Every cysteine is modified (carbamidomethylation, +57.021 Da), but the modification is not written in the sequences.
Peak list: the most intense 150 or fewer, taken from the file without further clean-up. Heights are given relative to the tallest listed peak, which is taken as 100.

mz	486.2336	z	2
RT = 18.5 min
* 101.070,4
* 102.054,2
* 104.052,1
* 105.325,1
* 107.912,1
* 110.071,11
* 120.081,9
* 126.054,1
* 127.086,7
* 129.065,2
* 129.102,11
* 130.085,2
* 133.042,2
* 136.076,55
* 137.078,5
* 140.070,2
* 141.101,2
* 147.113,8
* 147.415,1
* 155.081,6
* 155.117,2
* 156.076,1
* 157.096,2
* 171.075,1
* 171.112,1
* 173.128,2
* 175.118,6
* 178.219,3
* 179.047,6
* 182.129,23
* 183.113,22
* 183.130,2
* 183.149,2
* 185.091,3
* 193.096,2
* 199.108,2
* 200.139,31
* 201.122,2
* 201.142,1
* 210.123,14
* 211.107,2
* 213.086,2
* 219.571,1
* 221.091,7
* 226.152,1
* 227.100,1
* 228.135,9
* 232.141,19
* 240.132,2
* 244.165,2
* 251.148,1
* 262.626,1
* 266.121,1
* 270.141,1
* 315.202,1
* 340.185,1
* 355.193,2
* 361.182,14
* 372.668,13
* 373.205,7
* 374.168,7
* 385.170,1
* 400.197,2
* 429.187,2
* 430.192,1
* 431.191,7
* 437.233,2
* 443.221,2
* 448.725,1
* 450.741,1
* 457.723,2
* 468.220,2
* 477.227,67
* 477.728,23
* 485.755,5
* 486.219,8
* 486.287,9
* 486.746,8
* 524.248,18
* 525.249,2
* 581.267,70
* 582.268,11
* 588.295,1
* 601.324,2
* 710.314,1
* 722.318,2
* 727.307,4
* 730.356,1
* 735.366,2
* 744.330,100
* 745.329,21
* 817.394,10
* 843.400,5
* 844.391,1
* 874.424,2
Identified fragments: 175.118 [y1 +R], 232.141 [y2 +G], 361.182 [y3 +E], 524.248 [y4 +Y], 262.626 [y4++], 581.267 [y5 +G], 744.330 [y6 +Y], 372.668 [y6++], 843.400 [y7 +V], 228.135 [b2 +QV], 727.307 [y6-NH3], 210.123 [b2-H2O], 211.107 [b2-NH3], 374.168 [b3-NH3], 431.191 [b4-NH3], 722.318 [b6-H2O], 101.070 [a1], 200.139 [a2], 477.227 [precursor-H2O++], 193.096 [internal YG-CO], 221.091 [internal YG], 102.054 [immonium E], 136.076 [immonium Y], 137.078 [immonium Y iso1], 201.142 [a2 iso1], 477.728 [precursor-H2O++ iso1], 525.249 [y4 iso1], 582.268 [y5 iso1], 745.329 [y6 iso1], 844.391 [y7 iso1]
Peptide matches:
1. QVYGYEGR, probability 99%
Calculated mass: 970.4508 Da
Mass error: +1.9 ppm
Backbone bonds with an ion: 7 of 7
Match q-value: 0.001
Observed mass: 970.453 Da
Peptide ends: one end was not made by the enzyme
Residues the ladder does not order: none

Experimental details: Sample conditions: run type: standard; material: synthetic tryptic peptide pool. MS/MS on Orbitrap Fusion ETD, fragmentation by HCD. Sample: chemically synthesised peptides.